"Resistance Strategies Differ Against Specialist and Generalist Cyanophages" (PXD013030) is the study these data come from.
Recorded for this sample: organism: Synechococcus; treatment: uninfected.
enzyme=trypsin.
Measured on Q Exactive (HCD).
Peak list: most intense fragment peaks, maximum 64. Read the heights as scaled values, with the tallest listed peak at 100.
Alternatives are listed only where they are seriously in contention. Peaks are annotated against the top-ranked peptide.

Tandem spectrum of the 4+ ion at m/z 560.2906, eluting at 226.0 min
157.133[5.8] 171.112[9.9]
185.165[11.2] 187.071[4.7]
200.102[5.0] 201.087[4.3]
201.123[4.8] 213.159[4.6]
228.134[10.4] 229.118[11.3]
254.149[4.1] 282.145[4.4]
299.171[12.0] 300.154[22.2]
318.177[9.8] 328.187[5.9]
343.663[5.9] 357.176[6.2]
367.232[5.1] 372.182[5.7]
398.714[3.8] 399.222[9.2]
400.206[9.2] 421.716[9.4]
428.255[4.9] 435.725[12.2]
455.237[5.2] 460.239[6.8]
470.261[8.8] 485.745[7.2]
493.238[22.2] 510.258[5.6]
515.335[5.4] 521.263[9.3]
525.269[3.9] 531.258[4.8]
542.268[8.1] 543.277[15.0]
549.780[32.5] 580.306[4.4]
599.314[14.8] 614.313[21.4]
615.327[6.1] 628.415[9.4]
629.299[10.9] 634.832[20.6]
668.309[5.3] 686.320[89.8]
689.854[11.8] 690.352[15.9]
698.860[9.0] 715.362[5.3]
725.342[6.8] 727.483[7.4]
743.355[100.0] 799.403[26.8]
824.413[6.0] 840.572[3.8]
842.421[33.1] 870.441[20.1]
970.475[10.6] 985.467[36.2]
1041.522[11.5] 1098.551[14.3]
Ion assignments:
171.112: internal AV
185.165: internal VI-CO
187.071: internal AD
200.102: internal QA
201.087: internal AE
201.123: internal DI-CO
213.159: internal VI
228.134: internal VQ
229.118: internal DI
299.171: internal VQA
300.154: internal ADI
318.177: y4+
328.187: internal VID
343.663: y8++
357.176: internal EVQ
372.182: b7++
399.222: internal AVID
400.206: y9++
421.716: b8++
435.725: y10++
455.237: y5+
485.745: b9++
493.238: y11++
521.263: b10++
525.269: b5-H2O+
542.268: y6+
543.277: b5+
549.780: y12++
599.314: y13++
614.313: b6+
629.299: y7+
634.832: y14++
668.309: y8-H2O+
686.320: y8+
689.854: y15-H2O++
690.352: y15-NH3++
698.860: y15++
715.362: a7+
725.342: b7-H2O+
743.355: b7+
799.403: y9+
824.413: b8-H2O+
842.421: b8+
870.441: y10+
970.475: b9+
985.467: y11+
1041.522: b10+
1098.551: y12+
Sequence: KADIDAEVQAVIDAIGSSHGGGK [confident, 99%]
Calculated monoisotopic mass: 2237.1288 Da
Explained intensity: 89%
Bond coverage: 15 of 22
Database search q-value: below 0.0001
Precursor neutral mass: 2237.133 Da